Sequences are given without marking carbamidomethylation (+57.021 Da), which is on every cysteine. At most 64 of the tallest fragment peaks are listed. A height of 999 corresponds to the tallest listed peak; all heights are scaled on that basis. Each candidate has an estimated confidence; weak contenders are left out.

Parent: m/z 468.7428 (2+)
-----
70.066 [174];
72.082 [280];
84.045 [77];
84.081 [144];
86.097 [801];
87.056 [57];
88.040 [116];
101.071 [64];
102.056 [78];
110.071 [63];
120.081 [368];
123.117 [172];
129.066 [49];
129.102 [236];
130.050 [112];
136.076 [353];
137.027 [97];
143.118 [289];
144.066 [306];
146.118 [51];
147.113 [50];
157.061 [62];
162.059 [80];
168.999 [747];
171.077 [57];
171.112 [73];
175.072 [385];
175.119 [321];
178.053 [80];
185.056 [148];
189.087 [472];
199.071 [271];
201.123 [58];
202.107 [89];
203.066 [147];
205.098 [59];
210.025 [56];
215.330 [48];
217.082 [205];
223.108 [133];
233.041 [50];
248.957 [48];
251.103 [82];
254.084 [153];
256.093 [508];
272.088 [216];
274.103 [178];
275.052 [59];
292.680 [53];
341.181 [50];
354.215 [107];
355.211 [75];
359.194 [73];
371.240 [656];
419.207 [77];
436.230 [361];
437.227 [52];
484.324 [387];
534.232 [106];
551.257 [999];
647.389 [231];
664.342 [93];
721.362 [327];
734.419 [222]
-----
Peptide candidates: {"DSSYLPVR": "99%"}
Modified residues: none
Chemical formula: C41H65N11O14
Theoretical neutral mass: 935.4712 Da
Intensity explained: 36%
Bonds covered: 5 of 7
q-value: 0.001
Measured neutral mass: 935.471 Da
Stretches of unproven order: D1-S2, P6-V7
Annotation: 70.07 -> imm P, 72.08 -> imm V, 86.10 -> imm L/I, 88.04 -> a1, 136.08 -> imm Y, 175.07 -> a2, 175.12 -> y1, 185.06 -> b2-H2O, 203.07 -> b2, 272.09 -> b3-H2O, 354.22 -> y3-NH3, 371.24 -> y3, 484.32 -> y4, 647.39 -> y5, 734.42 -> y6

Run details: Material from Ectocarpus siliculosus was analysed. Sample details: strain: Ec32; material: histones from isolated nuclei; extract: acid-extracted histones, SDS-PAGE gel band, protease digest. Protease for the digest: trypsin. Setup: Q Exactive HF-X, HCD.